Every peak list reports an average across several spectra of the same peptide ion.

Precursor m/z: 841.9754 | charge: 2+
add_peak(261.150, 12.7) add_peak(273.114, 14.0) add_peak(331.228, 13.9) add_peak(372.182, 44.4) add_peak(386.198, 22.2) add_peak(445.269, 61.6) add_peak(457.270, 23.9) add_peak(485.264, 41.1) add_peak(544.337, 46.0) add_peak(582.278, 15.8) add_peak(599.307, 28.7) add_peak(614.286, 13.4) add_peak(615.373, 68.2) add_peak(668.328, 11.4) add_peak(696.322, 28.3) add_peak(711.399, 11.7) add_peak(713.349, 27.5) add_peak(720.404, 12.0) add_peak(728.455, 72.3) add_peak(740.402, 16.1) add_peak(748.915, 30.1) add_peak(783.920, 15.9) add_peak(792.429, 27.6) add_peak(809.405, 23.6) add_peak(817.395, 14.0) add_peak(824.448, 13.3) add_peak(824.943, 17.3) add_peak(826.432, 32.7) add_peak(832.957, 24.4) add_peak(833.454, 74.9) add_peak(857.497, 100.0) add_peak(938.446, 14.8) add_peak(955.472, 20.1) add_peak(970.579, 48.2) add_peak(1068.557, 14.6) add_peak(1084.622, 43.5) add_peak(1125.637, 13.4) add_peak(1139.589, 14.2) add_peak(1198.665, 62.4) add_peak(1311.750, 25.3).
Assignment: VSGQLNNLELAVNLAK - very strong
Modifications: none | Chemical formula: C73H127N21O24 | Matched intensity: 92% | Residues whose order the peaks leave open: L14-K16
Fragment ions: int(SGQ) = 273.114, y3 = 331.228, b4 = 372.182, int(SGQL) = 386.198, y4 = 445.269, a5 = 457.270, b5 = 485.264, y5 = 544.337, b6-NH3 = 582.278, b6 = 599.307, y6 = 615.373, b7-NH3 = 696.322, y13-H2O^2+ = 711.399, b7 = 713.349, y13^2+ = 720.404, y7 = 728.455, y14-NH3^2+ = 740.402, y14^2+ = 748.915, y15-NH3^2+ = 783.920, y15^2+ = 792.429, b8-NH3 = 809.405, b8 = 826.432, p-H2O^2+ = 832.957, p-NH3^2+ = 833.454, y8 = 857.497, b9-NH3 = 938.446, b9 = 955.472, y9 = 970.579, b10 = 1068.557, y10 = 1084.622, b11 = 1139.589, y11 = 1198.665, y12 = 1311.750

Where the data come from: Species: Zea mays. Acquired with CID fragmentation.